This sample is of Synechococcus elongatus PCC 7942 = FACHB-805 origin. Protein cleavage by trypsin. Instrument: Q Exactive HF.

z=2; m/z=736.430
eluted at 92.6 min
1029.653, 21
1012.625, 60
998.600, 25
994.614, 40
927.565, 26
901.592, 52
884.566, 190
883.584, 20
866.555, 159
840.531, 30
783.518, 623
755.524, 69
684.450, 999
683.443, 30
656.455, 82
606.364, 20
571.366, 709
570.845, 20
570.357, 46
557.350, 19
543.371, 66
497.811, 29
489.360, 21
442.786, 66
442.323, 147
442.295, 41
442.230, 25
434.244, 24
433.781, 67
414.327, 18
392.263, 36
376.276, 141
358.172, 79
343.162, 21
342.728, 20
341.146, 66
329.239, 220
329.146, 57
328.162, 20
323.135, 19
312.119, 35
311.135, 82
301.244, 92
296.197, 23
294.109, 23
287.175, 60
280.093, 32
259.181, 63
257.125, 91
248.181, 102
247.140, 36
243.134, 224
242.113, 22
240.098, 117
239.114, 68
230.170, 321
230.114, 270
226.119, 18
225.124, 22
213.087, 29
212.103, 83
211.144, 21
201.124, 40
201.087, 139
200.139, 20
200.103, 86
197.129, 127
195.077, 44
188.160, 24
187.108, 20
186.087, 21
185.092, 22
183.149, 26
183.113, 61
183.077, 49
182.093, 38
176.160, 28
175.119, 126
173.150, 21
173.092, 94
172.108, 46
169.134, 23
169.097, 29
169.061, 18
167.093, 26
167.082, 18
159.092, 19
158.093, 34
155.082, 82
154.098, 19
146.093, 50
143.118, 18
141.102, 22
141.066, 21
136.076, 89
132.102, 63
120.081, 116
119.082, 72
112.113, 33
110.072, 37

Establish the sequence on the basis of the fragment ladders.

Charge 2+ and m/z 736.430 put the neutral mass of the precursor at 1470.845 Da.

b-ion series, N-terminus onward, starting at 1.007 (a proton):
b1 329.239: +328.232 = V with the terminal +229.16
b2 442.323: +113.084 = L/I
b3 571.366: +129.043 = E
b4 684.450: +113.084 = L/I
b5 783.518: +99.068 = V
b6 884.566: +101.048 = T
b7 1012.625: +128.059 = Q
The last b ion falls 441.22 short of MH+ minus water, which corresponds to a stretch that the mass alone does not identify

Sequence with mass gaps: (tmt)-VLELVTQ<gap 441.22>. Mass does not tell L from I, so L stands for either.

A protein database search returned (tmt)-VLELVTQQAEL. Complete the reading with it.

441.22: QAEL, 441.222 by calculation
Total: 1470.850 Da calculated, 1470.845 Da from the precursor.

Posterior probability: 0.99
Fragment annotation: 132.102 (y1), 172.108 (internal-QA-CO), 173.092 (internal-AE-CO), 183.077 (internal-AE-H2O), 183.113 (internal-VT-H2O), 200.103 (internal-QA), 201.087 (internal-AE), 201.124 (internal-VT), 212.103 (internal-TQ-H2O), 230.114 (internal-TQ), 230.170 (tag ion), 243.134 (y2-H2O), 257.125 (internal-QQ), 301.244 (a1), 311.135 (internal-QAE-H2O), 328.162 (internal-QQA), 329.146 (internal-QAE), 329.239 (b1), 358.172 (internal-TQQ), 414.327 (a2), 442.230 (y4-H2O), 442.323 (b2), 543.371 (a3), 571.366 (b3), 656.455 (a4), 684.450 (b4), 755.524 (a5), 783.518 (b5), 866.555 (b6-H2O), 884.566 (b6), 994.614 (b7-H2O), 1012.625 (b7)